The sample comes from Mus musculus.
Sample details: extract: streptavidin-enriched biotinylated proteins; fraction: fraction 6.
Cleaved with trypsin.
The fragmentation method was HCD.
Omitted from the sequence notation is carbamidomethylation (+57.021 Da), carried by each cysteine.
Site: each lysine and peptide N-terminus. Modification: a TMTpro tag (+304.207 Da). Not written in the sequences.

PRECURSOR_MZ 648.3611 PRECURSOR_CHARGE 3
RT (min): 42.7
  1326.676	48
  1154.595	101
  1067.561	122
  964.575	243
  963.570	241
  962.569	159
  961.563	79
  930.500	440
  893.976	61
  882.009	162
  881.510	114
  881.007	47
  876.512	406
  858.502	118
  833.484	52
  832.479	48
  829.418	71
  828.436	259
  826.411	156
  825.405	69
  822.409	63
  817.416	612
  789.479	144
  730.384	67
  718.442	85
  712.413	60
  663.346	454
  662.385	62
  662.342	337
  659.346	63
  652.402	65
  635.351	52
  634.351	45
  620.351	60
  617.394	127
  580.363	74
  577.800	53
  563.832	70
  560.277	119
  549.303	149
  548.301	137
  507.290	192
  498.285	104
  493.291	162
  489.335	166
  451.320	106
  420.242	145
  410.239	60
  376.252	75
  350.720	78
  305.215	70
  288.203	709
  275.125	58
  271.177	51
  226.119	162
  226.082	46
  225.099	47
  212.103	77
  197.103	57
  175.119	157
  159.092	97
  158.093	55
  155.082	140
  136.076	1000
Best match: ALQTASHLSQQADLR
Confidence in the match: firm, 99%
Molecular formula: C76[13C]7H140N24[15N]2O27
Mass error: +3.0 ppm
Share of listed intensity explained: 45%
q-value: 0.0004
Protein match: Dolichyl-diphosphooligosaccharide--protein glycosyltransferase subunit 2 (Rpn2, Q9DBG6)
Position in protein: 164-178
Neutral mass: 1942.061 Da
Residues the ladder does not order: Q10-D13
Fragment ions:
y(1)-NH3	158.09
y(1)	175.12
int. SH-CO	197.10
int. SH	225.10
y(2)-NH3	271.18
y(2)	288.20
intact tag	305.22
b(1)	376.25
b(2)	489.34
b(7)-H2O^2+	498.29
b(7)^2+	507.29
b(8)^2+	563.83
y(10)^2+	577.80
b(3)	617.39
b(4)	718.44
y(6)	730.38
b(5)	789.48
y(7)	817.42
b(13)^2+	828.44
b(6)-H2O	858.50
b(6)	876.51
y(8)	930.50
y(9)	1067.56
y(10)	1154.60
y(12)	1326.68